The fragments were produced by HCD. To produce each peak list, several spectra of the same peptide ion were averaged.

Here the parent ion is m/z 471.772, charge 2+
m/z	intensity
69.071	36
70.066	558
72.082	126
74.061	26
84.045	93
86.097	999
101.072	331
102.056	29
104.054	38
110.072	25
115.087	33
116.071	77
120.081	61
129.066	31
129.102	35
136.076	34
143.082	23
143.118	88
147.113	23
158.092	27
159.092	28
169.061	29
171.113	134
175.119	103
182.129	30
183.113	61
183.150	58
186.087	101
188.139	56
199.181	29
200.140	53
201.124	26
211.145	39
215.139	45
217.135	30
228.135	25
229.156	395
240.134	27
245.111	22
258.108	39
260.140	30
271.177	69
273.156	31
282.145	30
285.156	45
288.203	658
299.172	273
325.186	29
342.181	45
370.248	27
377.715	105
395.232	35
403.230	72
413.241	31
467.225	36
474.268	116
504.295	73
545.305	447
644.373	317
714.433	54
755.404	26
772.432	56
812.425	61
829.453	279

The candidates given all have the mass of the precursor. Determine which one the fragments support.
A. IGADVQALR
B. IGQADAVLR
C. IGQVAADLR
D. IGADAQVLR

IGQVAADLR, listed as C.

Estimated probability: 0.99
Fragment matches: 175.119 y1; 288.203 y2; 403.230 y3; 474.268 y4; 545.305 y5; 273.156 y5++; 644.373 y6; 772.432 y7; 829.453 y8; 171.113 b2; 299.172 b3; 158.092 y1-NH3; 755.404 y7-NH3; 377.715 y7-H2O++; 812.425 y8-NH3; 282.145 b3-NH3; 143.118 a2; 271.177 a3; 115.087 AA-CO internal; 143.082 AA internal; 186.087 GQ internal; 200.140 QV-CO internal; 228.135 QV internal; 258.108 AAD internal; 285.156 GQV internal; 72.082 immonium V; 84.045 immonium Q-NH3; 86.097 immonium L/I; 101.072 immonium Q